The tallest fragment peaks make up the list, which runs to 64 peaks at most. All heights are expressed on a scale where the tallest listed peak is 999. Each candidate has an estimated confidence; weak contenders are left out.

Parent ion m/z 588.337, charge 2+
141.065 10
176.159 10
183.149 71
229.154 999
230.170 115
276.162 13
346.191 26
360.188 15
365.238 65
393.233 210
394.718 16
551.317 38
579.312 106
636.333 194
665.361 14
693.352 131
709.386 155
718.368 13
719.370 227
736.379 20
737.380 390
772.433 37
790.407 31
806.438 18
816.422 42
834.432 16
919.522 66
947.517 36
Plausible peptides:
- [+229.1629]-YWGTPIPL (90%)
- [+229.1629]-YWGTPIPI (10%)
Mods: a TMT 6/10/11-plex tag on the N-terminus
Cleavages seen: 6 of 7
Precursor neutral mass: 1174.659 Da
Cleavage: one end was not made by the enzyme
Order not fixed by the main ion series: P7-L8
Ion assignments, assuming the first:
229.154 y2+
230.170 whole tag
365.238 a1+
393.233 b1+
551.317 a2+
579.312 b2+
636.333 b3+
709.386 a4+
719.370 b4-H2O+
737.380 b4+
806.438 a5+
816.422 b5-H2O+
834.432 b5+
919.522 a6+
947.517 b6+

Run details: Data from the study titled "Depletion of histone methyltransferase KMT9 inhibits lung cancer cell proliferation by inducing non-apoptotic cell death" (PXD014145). The sample material stems from Homo sapiens. Cells lysed in RapiGest/HEPES, reduced (DTT), alkylated (iodoacetamide), two-step trypsin digestion, iST desalting, TMT-10plex labelling, high-pH reversed-phase fractionation; nanoLC C18 on Q Exactive Plus, DDA top-10. Digest: trypsin. Frag. method: HCD.